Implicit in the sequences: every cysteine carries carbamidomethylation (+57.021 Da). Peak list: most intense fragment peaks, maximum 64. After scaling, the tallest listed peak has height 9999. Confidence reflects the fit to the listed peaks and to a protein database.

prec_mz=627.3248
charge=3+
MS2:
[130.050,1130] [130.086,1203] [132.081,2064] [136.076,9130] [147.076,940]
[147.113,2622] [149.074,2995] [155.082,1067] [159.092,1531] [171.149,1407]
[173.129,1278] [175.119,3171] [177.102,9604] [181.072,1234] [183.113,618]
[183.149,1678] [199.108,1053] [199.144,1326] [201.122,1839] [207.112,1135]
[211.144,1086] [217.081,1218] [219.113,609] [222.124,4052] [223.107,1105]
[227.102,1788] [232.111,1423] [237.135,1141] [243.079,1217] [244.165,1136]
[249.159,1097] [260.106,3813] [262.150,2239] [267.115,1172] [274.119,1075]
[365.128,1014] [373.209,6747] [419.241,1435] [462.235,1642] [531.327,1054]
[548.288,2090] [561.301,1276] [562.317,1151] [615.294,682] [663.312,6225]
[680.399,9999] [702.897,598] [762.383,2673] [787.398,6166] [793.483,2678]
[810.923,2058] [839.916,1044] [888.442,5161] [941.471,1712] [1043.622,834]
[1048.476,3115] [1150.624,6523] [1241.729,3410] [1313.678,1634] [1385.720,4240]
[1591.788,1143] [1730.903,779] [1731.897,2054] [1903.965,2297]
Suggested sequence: MQESYPTHIIPPLPEK, 0.99
Formula: C86H134N20O25S | Monoisotopic mass: 1878.9550 Da | Precursor error: -1.3 ppm | Organism: Nematostella vectensis | Residues whose order the peaks leave open: M1-Q2, E3-S4, P6-T7, H8-I9, P11-L13, P14-E15
Annotation: 147.113 -> y1; 373.209 -> y3; 680.399 -> y6; 793.483 -> y7; 1043.622 -> y9; 1241.729 -> y11; 702.897 -> y12^2+; 810.923 -> y14^2+; 260.106 -> b2; 130.086 -> y1-NH3; 1730.903 -> y15-H2O; 1731.897 -> y15-NH3; 243.079 -> b2-NH3; 232.111 -> a2; 136.076 -> imm Y

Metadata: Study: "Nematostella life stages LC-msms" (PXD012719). The biological source of the sample is Nematostella vectensis. Digestion was done with trypsin. Spectra from Q Exactive. Note that fragments of known charge are reported as if singly charged.